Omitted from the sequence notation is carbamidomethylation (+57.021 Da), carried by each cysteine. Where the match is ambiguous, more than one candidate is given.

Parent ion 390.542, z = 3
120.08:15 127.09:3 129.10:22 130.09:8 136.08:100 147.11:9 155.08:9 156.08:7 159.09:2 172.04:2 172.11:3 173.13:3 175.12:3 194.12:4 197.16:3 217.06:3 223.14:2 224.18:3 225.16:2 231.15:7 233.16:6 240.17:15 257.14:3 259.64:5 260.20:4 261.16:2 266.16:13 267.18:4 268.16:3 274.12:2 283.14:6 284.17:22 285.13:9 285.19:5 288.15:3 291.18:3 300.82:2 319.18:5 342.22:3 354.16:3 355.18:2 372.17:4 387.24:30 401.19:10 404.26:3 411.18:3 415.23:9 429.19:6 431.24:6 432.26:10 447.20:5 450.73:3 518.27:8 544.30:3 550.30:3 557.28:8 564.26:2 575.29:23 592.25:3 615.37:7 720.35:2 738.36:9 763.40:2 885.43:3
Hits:
- [Carbamyl]-KIFYGSFHK, probability 0.99
Modifications: carbamylation on the N-terminus | Formula: C57H80N14O13 | Matched intensity: 66% | Source protein: Collagen alpha-1(XIV) chain (COL14A1, Q05707) | Protein positions: 1351-1359
Ions assigned:
* 136.08 = imm. Y
* 575.29 = y5
* 129.10 = y1-H2O
* 284.17 = y2
* 120.08 = imm. F
* 266.16 = y2-H2O
* 432.26 = b3
* 147.11 = y1
* 415.23 = b3-NH3
* 738.36 = y6
* 285.13 = internal FH
* 518.27 = y4
* 557.28 = y5-H2O
* 130.09 = y1-NH3
* 233.16 = internal IF-CO
* 429.19 = internal GSFH
* 431.24 = y3
* 259.64 = y4++
* 285.19 = b2
* 372.17 = internal SFH
* 267.18 = b2-H2O
* 257.14 = internal FH-CO
* 885.43 = y7
* 268.16 = b2-NH3
* 404.26 = a3
* 354.16 = internal SFH-H2O
* 172.11 = b1
* 288.15 = y5++
* 720.35 = y6-H2O
* 261.16 = internal IF

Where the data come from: The sample originates from Homo sapiens. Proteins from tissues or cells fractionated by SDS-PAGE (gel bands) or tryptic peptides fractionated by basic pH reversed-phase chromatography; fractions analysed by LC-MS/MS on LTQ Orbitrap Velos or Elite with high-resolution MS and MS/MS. Enzyme used for proteolysis: trypsin. The peptide ions were fragmented by HCD.